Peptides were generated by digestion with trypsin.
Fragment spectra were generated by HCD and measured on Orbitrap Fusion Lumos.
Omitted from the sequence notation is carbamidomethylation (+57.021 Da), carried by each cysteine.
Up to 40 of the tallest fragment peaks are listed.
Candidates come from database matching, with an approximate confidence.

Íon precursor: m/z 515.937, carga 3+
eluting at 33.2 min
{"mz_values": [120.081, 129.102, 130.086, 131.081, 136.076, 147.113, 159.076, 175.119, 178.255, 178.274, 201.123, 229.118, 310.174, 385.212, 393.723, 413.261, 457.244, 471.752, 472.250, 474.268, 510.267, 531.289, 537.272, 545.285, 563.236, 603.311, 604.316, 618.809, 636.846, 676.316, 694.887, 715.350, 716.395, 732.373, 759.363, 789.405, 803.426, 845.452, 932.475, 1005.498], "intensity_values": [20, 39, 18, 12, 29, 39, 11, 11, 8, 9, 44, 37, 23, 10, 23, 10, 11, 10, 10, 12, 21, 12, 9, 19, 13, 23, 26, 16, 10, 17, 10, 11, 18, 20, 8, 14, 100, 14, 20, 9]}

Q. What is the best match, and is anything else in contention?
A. RKQQCLQFFYK
Estimated confidence: 99%

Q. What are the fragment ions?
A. 147.11: y1 | 310.17: y2 | 457.24: y3 | 604.32: y4 | 732.37: y5 | 845.45: y6 | 1005.50: y7 | 413.26: b3 | 471.75: b7^2 | 545.29: b8^2 | 618.81: b9^2 | 129.10: y1-H2O | 130.09: y1-NH3 | 715.35: y5-NH3 | 510.27: precursor-NH3^3 | 120.08: imm. F | 136.08: imm. Y | 472.25: b7^2 M+1

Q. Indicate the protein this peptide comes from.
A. Meprin A subunit alpha (Mep1a, P28825), residues 338 to 348.

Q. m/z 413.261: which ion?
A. The ion observed at m/z 413.261 is b3. It represents the first 3 residues (RKQ), charge 1+.

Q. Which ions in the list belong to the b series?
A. b3, b7, b8 and b9.